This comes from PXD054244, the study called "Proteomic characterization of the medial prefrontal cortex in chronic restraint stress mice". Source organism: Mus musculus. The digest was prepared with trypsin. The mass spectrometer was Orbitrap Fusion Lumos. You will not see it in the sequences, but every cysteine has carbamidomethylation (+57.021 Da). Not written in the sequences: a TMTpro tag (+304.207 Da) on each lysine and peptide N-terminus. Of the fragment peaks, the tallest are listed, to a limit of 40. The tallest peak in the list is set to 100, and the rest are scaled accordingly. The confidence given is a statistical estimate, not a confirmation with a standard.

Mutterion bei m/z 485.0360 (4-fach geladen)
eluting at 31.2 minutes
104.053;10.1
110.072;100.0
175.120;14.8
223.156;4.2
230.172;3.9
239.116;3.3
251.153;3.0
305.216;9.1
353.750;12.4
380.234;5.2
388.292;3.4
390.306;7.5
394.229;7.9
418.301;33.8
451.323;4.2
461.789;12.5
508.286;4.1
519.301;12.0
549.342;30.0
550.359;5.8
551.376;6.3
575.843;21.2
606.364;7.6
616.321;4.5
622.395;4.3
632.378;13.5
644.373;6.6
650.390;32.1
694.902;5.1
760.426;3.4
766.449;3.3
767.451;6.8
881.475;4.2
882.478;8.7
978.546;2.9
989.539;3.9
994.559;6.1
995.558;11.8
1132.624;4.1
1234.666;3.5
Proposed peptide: LMTHLDTDVKR
Chance of being right: 99%
Modified residues: only the fixed ones
Molecular formula: C72[13C]14H147N19[15N]4O24S
Theoretical neutral mass: 1936.1061 Da
Precursor error: +4.5 ppm
Matched intensity: 79%
Cleavages seen: 8 of 10
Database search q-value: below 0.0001
From protein: Chaperone Ric-8A (Ric8a, Q3TIR3)
Protein positions: 379-389
Taxon: Mus musculus
Observed mass: 1936.115 Da
Residues whose order the peaks leave open: T7-D8, V9-K10
Peak identities: [(175.120, "y1"), (353.750, "y3++"), (461.789, "y5++"), (519.301, "y6++"), (575.843, "y7++"), (644.373, "y8++"), (694.902, "y9++"), (760.426, "y10++"), (418.301, "b1"), (549.342, "b2"), (650.390, "b3"), (394.229, "b4++"), (508.286, "b6++"), (616.321, "b8++"), (632.378, "b3-H2O"), (390.306, "a1"), (622.395, "a3"), (223.156, "int. HL-CO"), (239.116, "int. TH"), (251.153, "int. HL"), (104.053, "imm. M"), (110.072, "imm. H"), (305.216, "whole tag")]